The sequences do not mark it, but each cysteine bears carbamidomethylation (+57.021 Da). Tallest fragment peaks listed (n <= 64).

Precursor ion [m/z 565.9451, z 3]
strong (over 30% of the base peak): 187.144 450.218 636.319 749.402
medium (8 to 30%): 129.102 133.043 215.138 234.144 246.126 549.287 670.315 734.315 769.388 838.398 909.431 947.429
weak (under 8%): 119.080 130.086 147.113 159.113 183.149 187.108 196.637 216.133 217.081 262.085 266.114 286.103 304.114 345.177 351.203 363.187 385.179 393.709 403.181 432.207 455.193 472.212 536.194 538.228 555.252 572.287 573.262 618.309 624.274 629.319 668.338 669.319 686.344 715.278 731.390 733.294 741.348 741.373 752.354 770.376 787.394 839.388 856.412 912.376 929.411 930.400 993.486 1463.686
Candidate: TLKDNGGTCISVSESK
Probability: 99%
Modifications: only the fixed ones; Molecular formula: C68H118N20O28S; Theoretical neutral mass: 1694.8145 Da; Precursor mass error: -0.6 ppm; Backbone bonds with an ion: 11 of 15; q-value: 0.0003; Measured neutral mass: 1694.813 Da
Peak labels: y1-18 (129.102) | y1-17 (130.086) | C(cam) immonium (133.043) | y1 (147.113) | internal SV-28 (159.113) | internal SV (187.108) | a2 (187.144) | b2 (215.138) | y2-18 (216.133) | internal SE (217.081) | y2 (234.144) | internal TC (262.085) | internal SES-18 (286.103) | internal SES (304.114) | y3-18 (345.177) | y3 (363.187) | internal SVSE (403.181) | y4-18 (432.207) | y4 (450.218) | y5 (549.287) | y6-18 (618.309) | b6 (629.319) | y6 (636.319) | b7-18 (668.338) | b7-17 (669.319) | b7 (686.344) | y7-18 (731.390) | y14(2+) (741.348) | y7 (749.402) | b8-18 (769.388) | b8 (787.394) | y8 (909.431) | b9-18 (929.411) | b9-17 (930.400) | b9 (947.429) | y14-18 (1463.686)

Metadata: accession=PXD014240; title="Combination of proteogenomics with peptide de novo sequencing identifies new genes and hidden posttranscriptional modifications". Sample from Sordaria macrospora. Experimental condition: strain: R19027 (wild type); genotype: wild type; genome: PRJNA391581; material: mycelium; time: 7 days; medium: BMM liquid medium; method: trypsin digestion, pH 8. enzyme=trypsin.